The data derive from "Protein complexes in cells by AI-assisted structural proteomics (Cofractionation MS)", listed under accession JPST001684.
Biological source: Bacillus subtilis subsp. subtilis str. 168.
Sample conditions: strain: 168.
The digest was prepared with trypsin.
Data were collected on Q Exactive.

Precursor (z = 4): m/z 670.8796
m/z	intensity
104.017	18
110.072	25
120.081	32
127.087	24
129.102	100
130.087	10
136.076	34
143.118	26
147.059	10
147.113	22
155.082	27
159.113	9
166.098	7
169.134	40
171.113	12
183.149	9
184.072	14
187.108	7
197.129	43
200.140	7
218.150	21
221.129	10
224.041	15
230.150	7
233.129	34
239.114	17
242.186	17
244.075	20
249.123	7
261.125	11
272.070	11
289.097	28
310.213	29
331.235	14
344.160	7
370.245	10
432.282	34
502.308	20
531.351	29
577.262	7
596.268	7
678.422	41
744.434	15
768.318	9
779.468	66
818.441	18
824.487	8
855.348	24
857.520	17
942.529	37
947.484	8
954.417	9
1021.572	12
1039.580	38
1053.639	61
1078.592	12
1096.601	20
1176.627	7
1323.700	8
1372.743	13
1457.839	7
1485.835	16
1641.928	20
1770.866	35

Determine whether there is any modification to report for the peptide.
No, none to report.

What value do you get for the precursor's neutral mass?
The expression (m/z − 1.00728) × 4 evaluates to 2679.489 Da.

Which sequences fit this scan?
IKQEYGVETKPVIVGPYTFVTLAK
P(correct): 99%

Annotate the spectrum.
imm(F) 120.081
int GP-28 127.087
y(1)-18 129.102
y(1)-17 130.087
imm(Y) 136.076
y(1) 147.113
int GP 155.082
int PV-28 169.134
int PV 197.129
y(2)-18 200.140
y(2) 218.150
int TF-28 221.129
int TK 230.150
int PY-28 233.129
b(2) 242.186
int TF 249.123
int PY 261.125
int PVI 310.213
y(3) 331.235
b(3) 370.245
y(4) 432.282
y(5) 531.351
y(6) 678.422
y(14)-17^2+ 744.434
y(7) 779.468
b(7) 818.441
y(8) 942.529
b(8) 947.484
y(9)-18 1021.572
y(9) 1039.580
y(10)-18 1078.592
y(10) 1096.601
b(10) 1176.627
b(12) 1372.743
a(13) 1457.839
b(13) 1485.835
b(15) 1641.928

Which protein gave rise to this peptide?
5-methyltetrahydropteroyltriglutamate--homocysteine methyltransferase (metE, P80877), residues 145 to 168.

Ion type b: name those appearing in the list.
b2, b3, b7, b8, b10, b12, b13 and b15.

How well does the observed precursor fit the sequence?
That is an error of +0.2 ppm, since the calculated m/z is 670.8795.

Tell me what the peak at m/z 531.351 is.
m/z 531.351 = y(5); the last 5 residues (VTLAK), charge 1+.